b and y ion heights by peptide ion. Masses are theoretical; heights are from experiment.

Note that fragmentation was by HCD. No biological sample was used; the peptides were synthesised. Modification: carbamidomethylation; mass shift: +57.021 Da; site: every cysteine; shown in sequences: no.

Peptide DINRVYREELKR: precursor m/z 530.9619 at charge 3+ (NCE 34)
m=175.119;h=100 "y1"
m=229.118;h=8 "b2"
m=303.214;h=3 "y2"
m=415.746;h=3 "y6²⁺"
m=416.298;h=12 "y3"
m=459.251;h=15 "b7²⁺"
m=497.277;h=8 "y7²⁺"
m=499.262;h=13 "b4"
m=523.773;h=5 "b8²⁺"
m=545.341;h=8 "y4"
m=546.812;h=13 "y8²⁺"
m=588.294;h=18 "b9²⁺"
m=598.331;h=7 "b5"
m=644.836;h=3 "b10²⁺"
m=674.383;h=23 "y5"
m=708.883;h=65 "b11²⁺"
m=761.394;h=3 "b6"

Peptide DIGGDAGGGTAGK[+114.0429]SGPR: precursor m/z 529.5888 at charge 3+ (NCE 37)
m=175.119;h=7 "y1"
m=229.118;h=29 "b2"
m=272.172;h=12 "y2"
m=286.140;h=4 "b3"
m=329.193;h=27 "y3"
m=329.685;h=2 "y5²⁺"
m=343.161;h=3 "b4"
m=358.196;h=3 "y6²⁺"
m=393.714;h=6 "y7²⁺"
m=416.225;h=55 "y4"
m=444.238;h=8 "y8²⁺"
m=472.749;h=11 "y9²⁺"
m=501.260;h=8 "y10²⁺"
m=529.771;h=11 "y11²⁺"
m=565.289;h=5 "y12²⁺"
m=622.803;h=5 "y13²⁺"
m=651.313;h=2 "y14²⁺"
m=658.363;h=22 "y5"
m=679.824;h=3 "y15²⁺"
m=715.385;h=100 "y6"
m=786.422;h=79 "y7"
m=887.469;h=33 "y8"
m=944.491;h=42 "y9"
m=1001.512;h=55 "y10"
m=1058.534;h=84 "y11"
m=1129.571;h=7 "y12"

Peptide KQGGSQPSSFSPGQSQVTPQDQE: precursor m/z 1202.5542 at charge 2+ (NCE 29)
m=276.119;h=2 "y2"
m=391.146;h=3 "y3"
m=458.236;h=2 "b5"
m=519.205;h=3 "y4"
m=586.294;h=15 "b6"
m=616.257;h=100 "y5"
m=717.305;h=30 "y6"
m=770.379;h=3 "b8"
m=816.373;h=2 "y7"
m=844.405;h=1 "b17²⁺"
m=857.411;h=3 "b9"
m=894.929;h=2 "b18²⁺"
m=1004.480;h=11 "b10"
m=1007.485;h=1 "b20²⁺"
m=1031.464;h=1 "y9"
m=1091.512;h=18 "b11"
m=1129.028;h=1 "b22²⁺"
m=1313.597;h=7 "y12"
m=1373.644;h=2 "b14"
m=1400.629;h=2 "y13"

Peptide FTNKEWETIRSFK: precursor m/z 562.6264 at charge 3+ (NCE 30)
m=147.113;h=23 "y1"
m=249.123;h=30 "b2"
m=294.181;h=5 "y2"
m=376.227;h=16 "y6²⁺"
m=381.213;h=6 "y3"
m=440.748;h=8 "y7²⁺"
m=491.261;h=9 "b4"
m=533.788;h=24 "y8²⁺"
m=537.314;h=14 "y4"
m=598.309;h=43 "y9²⁺"
m=650.398;h=18 "y5"
m=662.356;h=22 "y10²⁺"
m=696.849;h=8 "b11²⁺"
m=719.378;h=100 "y11²⁺"
m=751.446;h=49 "y6"
m=769.902;h=82 "y12²⁺"
m=806.383;h=10 "b6"
m=880.489;h=21 "y7"
m=1066.568;h=31 "y8"
m=1195.611;h=16 "y9"

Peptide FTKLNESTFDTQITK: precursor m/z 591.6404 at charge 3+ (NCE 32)
m=147.113;h=36 "y1"
m=248.160;h=49 "y2"
m=249.123;h=22 "b2"
m=361.245;h=26 "y3"
m=489.303;h=17 "y4"
m=490.302;h=7 "b4"
m=590.351;h=60 "y5"
m=592.285;h=24 "b10²⁺"
m=604.345;h=19 "b5"
m=705.378;h=100 "y6"
m=733.388;h=15 "b6"
m=820.420;h=10 "b7"
m=852.446;h=71 "y7"
m=921.468;h=9 "b8"
m=953.494;h=20 "y8"
m=1040.526;h=18 "y9"

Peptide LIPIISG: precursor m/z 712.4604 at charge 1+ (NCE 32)
m=163.071;h=4 "y2"
m=227.175;h=19 "b2"
m=276.155;h=33 "y3"
m=324.228;h=100 "b3"
m=389.239;h=3 "y4"
m=437.312;h=23 "b4"
m=486.292;h=83 "y5"
m=550.396;h=4 "b5"
m=599.376;h=2 "y6"

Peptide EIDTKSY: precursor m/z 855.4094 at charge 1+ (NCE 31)
m=243.134;h=40 "b2"
m=269.113;h=10 "y2"
m=358.161;h=49 "b3"
m=397.208;h=100 "y3"
m=459.209;h=59 "b4"
m=498.256;h=64 "y4"
m=587.304;h=21 "b5"
m=613.283;h=37 "y5"
m=674.336;h=82 "b6"

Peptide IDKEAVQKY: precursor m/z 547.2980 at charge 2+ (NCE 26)
m=182.081;h=51 "y1"
m=229.118;h=23 "b2"
m=310.176;h=28 "y2"
m=357.213;h=13 "b3"
m=433.243;h=100 "y7²⁺"
m=438.235;h=14 "y3"
m=456.761;h=37 "b8²⁺"
m=486.256;h=20 "b4"
m=490.756;h=54 "y8²⁺"
m=537.303;h=14 "y4"
m=557.293;h=14 "b5"
m=608.340;h=35 "y5"
m=656.361;h=25 "b6"
m=737.383;h=41 "y6"
m=784.420;h=60 "b7"
m=865.478;h=28 "y7"
m=980.505;h=28 "y8"

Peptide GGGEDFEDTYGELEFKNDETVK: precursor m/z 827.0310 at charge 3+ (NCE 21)
m=147.113;h=1 "y1"
m=172.072;h=2 "b3"
m=301.114;h=16 "b4"
m=416.141;h=15 "b5"
m=490.756;h=4 "y8²⁺"
m=555.277;h=5 "y9²⁺"
m=563.210;h=11 "b6"
m=611.819;h=6 "y10²⁺"
m=676.341;h=1 "y11²⁺"
m=692.252;h=9 "b7"
m=704.851;h=12 "y12²⁺"
m=705.341;h=7 "y6"
m=786.383;h=13 "y13²⁺"
m=807.279;h=2 "b8"
m=836.907;h=16 "y14²⁺"
m=894.420;h=56 "y15²⁺"
m=958.942;h=87 "y16²⁺"
m=980.505;h=1 "y8"
m=1032.476;h=65 "y17²⁺"
m=1089.989;h=100 "y18²⁺"
m=1154.511;h=6 "y19²⁺"
m=1183.021;h=2 "y20²⁺"

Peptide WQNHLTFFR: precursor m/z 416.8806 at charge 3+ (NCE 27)
m=175.119;h=14 "y1"
m=235.132;h=1 "y3²⁺"
m=283.627;h=2 "b4²⁺"
m=315.145;h=3 "b2"
m=322.187;h=18 "y2"
m=410.727;h=19 "y6²⁺"
m=429.188;h=1 "b3"
m=467.748;h=14 "y7²⁺"
m=469.256;h=39 "y3"
m=531.778;h=15 "y8²⁺"
m=566.247;h=7 "b4"
m=570.303;h=100 "y4"
m=683.388;h=35 "y5"
m=820.446;h=8 "y6"